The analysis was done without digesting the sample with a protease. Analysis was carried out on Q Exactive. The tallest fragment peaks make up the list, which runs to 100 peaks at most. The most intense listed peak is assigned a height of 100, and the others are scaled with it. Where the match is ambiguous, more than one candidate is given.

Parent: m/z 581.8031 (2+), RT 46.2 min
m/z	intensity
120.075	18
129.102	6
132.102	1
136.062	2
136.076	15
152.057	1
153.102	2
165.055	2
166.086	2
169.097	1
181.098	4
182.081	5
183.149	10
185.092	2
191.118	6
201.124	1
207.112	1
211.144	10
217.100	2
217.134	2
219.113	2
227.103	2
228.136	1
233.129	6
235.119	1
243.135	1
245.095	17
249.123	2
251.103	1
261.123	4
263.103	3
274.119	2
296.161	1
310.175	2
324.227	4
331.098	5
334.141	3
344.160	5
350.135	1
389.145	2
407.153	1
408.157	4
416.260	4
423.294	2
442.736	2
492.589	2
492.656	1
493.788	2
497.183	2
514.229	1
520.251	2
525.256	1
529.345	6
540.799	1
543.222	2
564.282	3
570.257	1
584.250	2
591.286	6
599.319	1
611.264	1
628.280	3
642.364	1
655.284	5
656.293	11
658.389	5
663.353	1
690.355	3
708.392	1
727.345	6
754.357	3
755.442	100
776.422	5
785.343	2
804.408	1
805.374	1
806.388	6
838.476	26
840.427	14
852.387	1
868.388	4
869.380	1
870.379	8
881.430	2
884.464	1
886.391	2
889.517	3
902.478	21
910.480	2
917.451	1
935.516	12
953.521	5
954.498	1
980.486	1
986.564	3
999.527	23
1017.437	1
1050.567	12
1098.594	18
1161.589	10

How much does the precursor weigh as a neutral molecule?
The m/z less the proton mass (1.00728), all multiplied by 2, is 1161.592 Da.

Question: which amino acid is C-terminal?
L/I, leucine or isoleucine.

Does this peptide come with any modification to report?
Yes. Mods: oxidation on M3.

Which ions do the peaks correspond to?
y1: 132.102
y4: 416.260
y5: 529.345
y6: 658.389
y7: 755.442
y8: 902.478
y9: 999.527
b2: 261.123
b3: 408.157
y8-CH4SO: 838.476
y8-H2O: 884.464
y8-H2O(2+): 442.736
b3-CH4SO: 344.160
b5-CH4SO: 570.257
a2: 233.129
imm. Y: 136.076

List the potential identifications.
YPM(+15.99)PELGRAL 0.99
Looks chimeric with: IPILVNGM(+15.99)KY (2+), giving y1 182.081, b2 211.144, y2 310.175, b3 324.227, y4 514.229, y6 727.345, y7 840.427, y9 1050.567